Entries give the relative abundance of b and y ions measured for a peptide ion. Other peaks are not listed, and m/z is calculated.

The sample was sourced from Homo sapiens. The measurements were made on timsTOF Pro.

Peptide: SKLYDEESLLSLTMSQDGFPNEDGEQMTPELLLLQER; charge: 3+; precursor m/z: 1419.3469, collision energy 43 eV
432.220 <41> y3
658.388 <61> y5
884.556 <46> y7
1056.518 <100> y18++
1110.652 <16> y9
1130.052 <6> y19++
1178.594 <62> b10
1211.699 <72> y10
1378.710 <6> b12
1539.723 <6> y27++

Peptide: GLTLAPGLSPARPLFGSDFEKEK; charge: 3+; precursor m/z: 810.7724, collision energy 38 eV
272.160 <87> b3
385.245 <97> b4
404.250 <100> y3
456.282 <83> b5
680.361 <8> y5
810.923 <68> y14++
854.439 <55> y15++
939.491 <69> y17++
988.018 <33> y18++
1023.536 <73> y19++
1130.602 <63> y21++

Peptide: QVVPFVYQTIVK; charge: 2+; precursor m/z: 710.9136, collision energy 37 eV
228.134 <80> b2
327.203 <100> b3
460.313 <88> y4
571.324 <54> b5
588.372 <52> y5
670.392 <41> b6
751.435 <47> y6
850.503 <61> y7
997.572 <52> y8
1094.625 <44> y9
1193.693 <90> y10
1292.761 <52> y11

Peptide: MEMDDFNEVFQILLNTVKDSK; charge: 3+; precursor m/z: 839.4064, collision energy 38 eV
234.145 <85> y2
261.090 <36> b2
477.267 <75> y4
509.301 <38> y9++
576.335 <62> y5
622.185 <31> b5
629.872 <69> y11++
677.383 <34> y6
703.406 <53> y12++
752.940 <100> y13++
769.253 <69> b6
791.426 <77> y7
874.483 <56> y15++
904.510 <55> y8
948.017 <41> y16++
1005.531 <56> y17++
1012.339 <52> b8
1017.594 <74> y9
1063.044 <48> y18++
1111.407 <30> b9
1128.564 <11> y19++
1130.678 <32> y10
1193.086 <45> y20++
1258.737 <17> y11
1386.534 <64> b11
1405.805 <31> y12

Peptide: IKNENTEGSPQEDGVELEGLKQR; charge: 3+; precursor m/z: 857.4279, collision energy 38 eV
431.272 <43> y3
485.272 <100> b4
487.233 <41> b9++
599.315 <41> b5
601.378 <17> y5
622.336 <74> y11++
664.310 <72> b12++
686.857 <72> y12++
730.421 <35> y6
829.405 <65> b7
843.505 <43> y7
871.439 <75> y16++
972.547 <27> y8
1165.049 <52> y21++

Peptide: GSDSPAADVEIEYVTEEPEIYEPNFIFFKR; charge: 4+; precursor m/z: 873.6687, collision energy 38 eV
586.247 <100> b7
850.446 <80> y13++
929.385 <47> b10
979.488 <50> y15++
1030.012 <69> y16++
1068.599 <35> y8
1079.546 <26> y17++
1360.705 <34> y10

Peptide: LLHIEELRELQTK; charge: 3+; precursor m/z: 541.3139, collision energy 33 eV
364.234 <29> b3
444.269 <33> y7++
477.318 <28> b4
502.798 <50> b8++
508.790 <25> y8++
567.319 <32> b9++
573.312 <31> y9++
606.361 <30> b5
618.346 <44> y5
623.861 <47> b10++
629.854 <100> y10++
698.383 <57> y11++
735.404 <23> b6
774.447 <36> y6
848.488 <13> b7
887.531 <20> y7
1016.573 <11> y8
1145.616 <29> y9
1258.700 <14> y10

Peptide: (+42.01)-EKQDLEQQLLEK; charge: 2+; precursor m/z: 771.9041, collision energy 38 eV
389.239 <100> y3
502.324 <57> y4
630.382 <93> y5
758.441 <61> y6
785.368 <49> b6
1267.653 <54> b10

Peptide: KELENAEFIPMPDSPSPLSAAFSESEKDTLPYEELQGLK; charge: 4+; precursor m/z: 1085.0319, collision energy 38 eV
537.777 <17> b9++
586.303 <100> b10++
651.824 <76> b11++
801.379 <76> b14++
941.948 <7> b17++
961.463 <79> b8
998.490 <42> b18++
1074.547 <44> b9
1076.562 <38> y9
1092.539 <7> y19++
1171.573 <79> y21++
1302.640 <21> b11
1518.240 <32> y28++
1574.737 <7> b29++

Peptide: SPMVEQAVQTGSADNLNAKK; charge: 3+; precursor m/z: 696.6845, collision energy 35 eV
672.302 <58> b6
687.415 <86> y6
743.339 <100> b7
802.442 <84> y7
842.408 <48> b8
960.511 <93> y9
971.470 <58> b19++
1017.532 <62> y10
1246.639 <67> y12

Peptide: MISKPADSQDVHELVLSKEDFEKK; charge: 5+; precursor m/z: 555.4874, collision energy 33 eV
275.208 <98> y2
551.319 <88> y4
628.349 <85> b6
666.346 <90> y5
795.388 <40> y6
923.483 <57> y7
1010.515 <50> y8
1073.537 <92> y18++
1123.599 <100> y9